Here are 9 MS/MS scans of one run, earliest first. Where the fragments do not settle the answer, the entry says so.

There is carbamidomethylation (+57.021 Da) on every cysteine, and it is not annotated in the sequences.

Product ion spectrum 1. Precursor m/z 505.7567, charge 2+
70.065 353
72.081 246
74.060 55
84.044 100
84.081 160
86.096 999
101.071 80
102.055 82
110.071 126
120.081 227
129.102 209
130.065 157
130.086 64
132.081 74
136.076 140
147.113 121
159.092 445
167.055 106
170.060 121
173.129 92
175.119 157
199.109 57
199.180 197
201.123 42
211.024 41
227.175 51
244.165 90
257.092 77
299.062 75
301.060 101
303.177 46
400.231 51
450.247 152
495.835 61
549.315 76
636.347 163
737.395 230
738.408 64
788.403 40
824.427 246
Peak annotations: 175.119 [y1 +R] | 303.177 [y2 +Q] | 450.247 [y3 +F] | 549.315 [y4 +V] | 636.347 [y5 +S] | 737.395 [y6 +T] | 824.427 [y7 +S] | 72.081 [Imm-V] | 74.060 [Imm-T] | 84.044 [Imm-Q-17] | 101.071 [Imm-Q] | 120.081 [Imm-F] | 159.092 [Imm-W]
ID: WSTSVFQR
Conf.: 0.99
Next best: none found
Chemical formula: C46H67N13O13 | Intensity explained: 37% | Protein: Fibronectin type III domain-containing protein 1 (FNDC1, Q4ZHG4) | Residues the ladder does not order: none

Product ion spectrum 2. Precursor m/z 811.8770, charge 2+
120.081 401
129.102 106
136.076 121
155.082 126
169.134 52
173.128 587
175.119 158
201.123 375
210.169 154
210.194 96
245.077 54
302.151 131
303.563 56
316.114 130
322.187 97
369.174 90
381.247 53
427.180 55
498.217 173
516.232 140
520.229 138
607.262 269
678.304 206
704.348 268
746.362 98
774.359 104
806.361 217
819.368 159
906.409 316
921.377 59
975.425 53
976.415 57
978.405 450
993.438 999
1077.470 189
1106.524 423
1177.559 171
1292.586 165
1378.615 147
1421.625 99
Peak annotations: none
ID: no confident match

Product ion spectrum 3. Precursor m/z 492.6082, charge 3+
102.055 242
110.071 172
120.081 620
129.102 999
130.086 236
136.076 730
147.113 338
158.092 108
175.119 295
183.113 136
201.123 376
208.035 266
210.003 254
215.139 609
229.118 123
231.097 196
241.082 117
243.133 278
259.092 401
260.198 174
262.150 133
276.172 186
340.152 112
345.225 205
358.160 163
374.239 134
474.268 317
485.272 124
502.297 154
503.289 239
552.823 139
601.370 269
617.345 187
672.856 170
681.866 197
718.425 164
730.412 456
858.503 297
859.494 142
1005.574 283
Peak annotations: 147.113 [y1 +K] | 260.198 [y2 +L] | 374.239 [y3 +N] | 502.297 [y4 +Q] | 601.370 [y5 +V] | 730.412 [y6 +E] | 858.503 [y7 +K] | 1005.574 [y8 +F] | 503.289 [y8^2] | 552.823 [y9^2 +V] | 617.345 [y10^2 +E] | 681.866 [y11^2 +E] | 243.133 [b2 +IE] | 129.102 [y1-18] | 130.086 [y1-17] | 485.272 [y4-17] | 672.856 [y11-18^2] | 215.139 [a2] | 201.123 [EV-28 internal] | 229.118 [EV internal] | 231.097 [EE-28 internal] | 241.082 [EE-18 internal] | 259.092 [EE internal] | 276.172 [FK internal] | 340.152 [EEV-18 internal] | 358.160 [EEV internal] | 102.055 [Imm-E] | 120.081 [Imm-F]
ID: IEEVFKEVQNLK
Conf.: 0.99
Next best: none found
Chemical formula: C67H110N16O21 | Intensity explained: 73% | Protein: Fibroleukin (FGL2, Q14314) | Residues the ladder does not order: none

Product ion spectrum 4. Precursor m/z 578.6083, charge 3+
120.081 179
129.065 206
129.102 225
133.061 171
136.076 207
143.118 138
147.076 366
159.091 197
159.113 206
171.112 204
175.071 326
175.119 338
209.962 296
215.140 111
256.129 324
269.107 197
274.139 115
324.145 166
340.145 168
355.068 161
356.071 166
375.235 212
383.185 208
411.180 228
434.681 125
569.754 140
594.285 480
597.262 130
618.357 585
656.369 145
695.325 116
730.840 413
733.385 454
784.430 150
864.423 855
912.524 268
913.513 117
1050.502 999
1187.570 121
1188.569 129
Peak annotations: 175.119 [y1 +R] | 375.235 [y3 +VT] | 618.357 [y6 +GSV] | 733.385 [y7 +D] | 864.423 [y8 +M] | 1050.502 [y9 +W] | 1187.570 [y10 +H] | 594.285 [y10^2] | 695.325 [y12^2 +AM] | 730.840 [y13^2 +A] | 175.071 [b2 +SS] | 274.139 [b3 +V] | 256.129 [b3-18] | 147.076 [a2] | 143.118 [VA-28 internal] | 171.112 [VA internal] | 269.107 [MH internal] | 324.145 [HW internal] | 340.145 [AMH internal] | 411.180 [AAMH internal] | 159.091 [Imm-W] | 1188.569 [y10 iso1]
ID: SSVAAMHWMDGSVVTR
Conf.: 0.99
Next best: none found
Chemical formula: C73H116N22O23S2 | Intensity explained: 69% | Protein: Vitamin K-dependent protein Z (PROZ, P22891) | Residues the ladder does not order: A5-M6, G11-V13, V14-T15

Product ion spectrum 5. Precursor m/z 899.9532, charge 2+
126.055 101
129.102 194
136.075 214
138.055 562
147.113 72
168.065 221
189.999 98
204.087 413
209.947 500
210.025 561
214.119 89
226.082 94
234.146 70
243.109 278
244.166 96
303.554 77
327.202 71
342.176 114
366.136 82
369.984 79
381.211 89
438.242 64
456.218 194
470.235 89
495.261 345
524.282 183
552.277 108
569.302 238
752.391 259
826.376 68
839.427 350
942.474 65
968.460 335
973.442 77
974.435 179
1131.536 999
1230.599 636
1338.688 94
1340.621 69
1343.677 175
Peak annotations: 147.113 [y1 +K] | 234.146 [y2 +S] | 381.211 [y3 +F] | 495.261 [y4 +N] | 752.391 [y7 +GSL] | 839.427 [y8 +S] | 968.460 [y9 +E] | 1131.536 [y10 +Y] | 1230.599 [y11 +V] | 1343.677 [y12 +L] | 214.119 [b2 +VN] | 342.176 [b3 +Q] | 456.218 [b4 +N] | 569.302 [b5 +L] | 129.102 [y1-18] | 552.277 [b5-17] | 942.474 [b8-18] | 243.109 [NQ internal] | 327.202 [NLV internal] | 470.235 [NQNL internal] | 136.075 [Imm-Y]
ID: VNQNLVYESGSLNFSK
Conf.: 0.99
Next best: none found
Chemical formula: C79H123N21O27 | Intensity explained: 58% | Protein: Apolipoprotein B-100 (APOB, P04114) | Residues the ladder does not order: V1-N2, G10-L12

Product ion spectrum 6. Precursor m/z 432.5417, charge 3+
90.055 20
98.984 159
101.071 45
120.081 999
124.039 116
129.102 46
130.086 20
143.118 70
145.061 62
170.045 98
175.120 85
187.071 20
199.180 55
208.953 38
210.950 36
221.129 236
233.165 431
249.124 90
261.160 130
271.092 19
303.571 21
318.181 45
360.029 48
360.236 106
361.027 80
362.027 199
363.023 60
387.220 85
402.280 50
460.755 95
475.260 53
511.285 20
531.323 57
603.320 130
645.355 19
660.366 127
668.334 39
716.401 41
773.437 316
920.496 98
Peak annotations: none
ID: unknown
Part of the spectrum fits: FLLFGIQDGKR [z=3] - 175.120 [y1] | 261.160 [b2] | 360.236 [y3] | 475.260 [y4] | 603.320 [y5] | 716.401 [y6] | 920.496 [y8]

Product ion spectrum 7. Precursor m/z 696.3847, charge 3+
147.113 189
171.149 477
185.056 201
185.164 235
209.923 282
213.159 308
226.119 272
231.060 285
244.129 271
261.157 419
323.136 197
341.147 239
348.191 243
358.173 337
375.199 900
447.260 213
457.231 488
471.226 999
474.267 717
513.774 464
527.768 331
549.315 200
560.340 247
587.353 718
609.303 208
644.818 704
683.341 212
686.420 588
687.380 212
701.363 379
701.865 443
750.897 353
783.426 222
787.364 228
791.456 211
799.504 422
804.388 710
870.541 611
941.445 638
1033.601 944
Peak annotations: 147.113 [y1 +K] | 261.157 [y2 +N] | 375.199 [y3 +N] | 474.267 [y4 +V] | 587.353 [y5 +L] | 686.420 [y6 +V] | 799.504 [y7 +L] | 870.541 [y8 +A] | 1033.601 [y9 +Y] | 791.456 [y14^2] | 231.060 [b2 +DD] | 804.388 [b7] | 941.445 [b8 +H] | 471.226 [b8^2] | 527.768 [b9^2 +L] | 609.303 [b10^2 +Y] | 644.818 [b11^2 +A] | 701.363 [b12^2 +L] | 750.897 [b13^2 +V] | 244.129 [y2-17] | 358.173 [y3-17] | 787.364 [b7-17] | 185.164 [LV-28 internal] | 213.159 [LV internal] | 348.191 [LYA internal] | 447.260 [YALV internal] | 701.865 [b12^2 iso1]
ID: DDFKGLQHLYALVLVNNK
Conf.: 0.99
Next best: none found
Chemical formula: C96H151N25O27 | Intensity explained: 77% | Protein: Biglycan (BGN, P21810) | Residues the ladder does not order: F3-K4, G5-Q7

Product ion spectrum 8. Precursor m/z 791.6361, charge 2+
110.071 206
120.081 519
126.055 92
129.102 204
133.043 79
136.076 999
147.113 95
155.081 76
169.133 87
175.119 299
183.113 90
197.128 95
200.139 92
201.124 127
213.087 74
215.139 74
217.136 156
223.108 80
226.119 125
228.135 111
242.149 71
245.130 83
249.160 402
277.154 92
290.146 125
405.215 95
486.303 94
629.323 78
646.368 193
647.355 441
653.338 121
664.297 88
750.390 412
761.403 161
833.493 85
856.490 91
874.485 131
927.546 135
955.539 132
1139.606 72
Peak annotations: none
ID: no peptide assigned

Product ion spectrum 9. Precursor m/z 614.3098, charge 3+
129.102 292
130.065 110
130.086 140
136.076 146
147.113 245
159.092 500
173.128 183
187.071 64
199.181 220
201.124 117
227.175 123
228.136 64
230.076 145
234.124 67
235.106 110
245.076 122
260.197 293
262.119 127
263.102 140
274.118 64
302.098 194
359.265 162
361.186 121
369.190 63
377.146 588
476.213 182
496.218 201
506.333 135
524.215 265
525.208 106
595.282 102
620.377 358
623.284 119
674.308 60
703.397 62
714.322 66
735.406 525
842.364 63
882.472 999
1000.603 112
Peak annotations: 147.113 [y1 +K] | 260.197 [y2 +L] | 359.265 [y3 +V] | 506.333 [y4 +F] | 620.377 [y5 +N] | 735.406 [y6 +D] | 882.472 [y7 +F] | 201.124 [b2 +LS] | 674.308 [b6] | 129.102 [y1-18] | 130.086 [y1-17] | 369.190 [b3-18] | 842.364 [b8-18] | 173.128 [a2] | 187.071 [AD internal] | 230.076 [DN internal] | 234.124 [NF-28 internal] | 235.106 [FD-28 internal] | 245.076 [DE internal] | 262.119 [NF internal] | 263.102 [FD internal] | 274.118 [SW internal] | 302.098 [DEG internal] | 361.186 [NFV internal] | 377.146 [FDN internal] | 476.213 [VFDN internal] | 524.215 [FDNF internal] | 159.092 [Imm-W]
ID: LSWTADEGVFDNFVLK
Conf.: 0.99
Next best: none found
Chemical formula: C86H125N19O26 | Intensity explained: 82% | Protein: Tenascin (TNC, P24821) | Residues the ladder does not order: L1-S2, W3-D6, E7-V9

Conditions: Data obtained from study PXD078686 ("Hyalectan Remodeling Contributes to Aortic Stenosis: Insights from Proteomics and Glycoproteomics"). The sample was obtained from Homo sapiens. Conditions of this sample: material: aortic valve leaflet; extract: 4 M guanidine hydrochloride extract (core matrisome), deglycosylated. Digested with trypsin. Run on Q Exactive HF, fragmented with HCD.